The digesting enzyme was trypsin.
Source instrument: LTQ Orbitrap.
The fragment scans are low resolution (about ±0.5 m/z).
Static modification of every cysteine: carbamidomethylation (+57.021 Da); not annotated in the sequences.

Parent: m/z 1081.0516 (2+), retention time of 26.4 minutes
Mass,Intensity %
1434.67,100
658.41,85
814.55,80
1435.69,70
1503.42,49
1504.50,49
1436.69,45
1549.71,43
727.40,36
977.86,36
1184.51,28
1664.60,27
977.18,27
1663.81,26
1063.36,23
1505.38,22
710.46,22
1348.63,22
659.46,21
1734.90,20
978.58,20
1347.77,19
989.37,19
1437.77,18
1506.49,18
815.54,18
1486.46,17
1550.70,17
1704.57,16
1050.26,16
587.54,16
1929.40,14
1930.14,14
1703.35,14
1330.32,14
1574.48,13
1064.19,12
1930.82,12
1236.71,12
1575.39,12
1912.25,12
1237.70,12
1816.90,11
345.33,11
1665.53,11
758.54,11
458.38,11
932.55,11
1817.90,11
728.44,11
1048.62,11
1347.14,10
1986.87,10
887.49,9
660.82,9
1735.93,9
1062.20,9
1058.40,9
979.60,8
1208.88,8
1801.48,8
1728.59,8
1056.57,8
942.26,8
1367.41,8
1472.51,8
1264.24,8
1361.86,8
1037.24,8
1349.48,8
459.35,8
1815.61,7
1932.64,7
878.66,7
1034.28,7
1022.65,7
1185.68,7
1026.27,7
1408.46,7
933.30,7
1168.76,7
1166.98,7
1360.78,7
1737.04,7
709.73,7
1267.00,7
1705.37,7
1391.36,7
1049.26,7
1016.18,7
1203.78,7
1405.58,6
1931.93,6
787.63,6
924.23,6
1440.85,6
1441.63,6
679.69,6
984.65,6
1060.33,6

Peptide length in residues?
The peptide is 20 residues long.

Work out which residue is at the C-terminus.
That is arginine (R).

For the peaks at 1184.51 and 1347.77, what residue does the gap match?
Peak-to-peak difference 163.26; matches tyrosine (Y), residue mass 163.06.

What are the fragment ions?
345.33: y3; 458.38: y4; 587.54: y5; 658.41: y6; 814.55: y8; 977.86: y9; 1236.71: y11; 1434.67: y13; 1549.71: y14; 1663.81: y15; 1734.90: y16; 932.55: y17++; 727.40: b7; 1184.51: b11; 1347.77: b12; 1816.90: b17; 1930.14: b18; 1986.87: b19; 710.46: b7-NH3; 659.46: y6 M+1; 728.44: b7 M+1; 815.54: y8 M+1; 1185.68: b11 M+1; 1237.70: y11 M+1; 1435.69: y13 M+1; 1550.70: y14 M+1; 1735.93: y16 M+1; 1817.90: b17 M+1

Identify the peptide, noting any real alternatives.
IALEANDPTCVYGVAELLGR 99%

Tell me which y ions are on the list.
y3, y4, y5, y6, y8, y9, y11, y13, y14, y15, y16 and y17.

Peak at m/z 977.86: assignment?
The identity of the m/z 977.86 peak is y9: the last 9 residues (YGVAELLGR), charge 1+.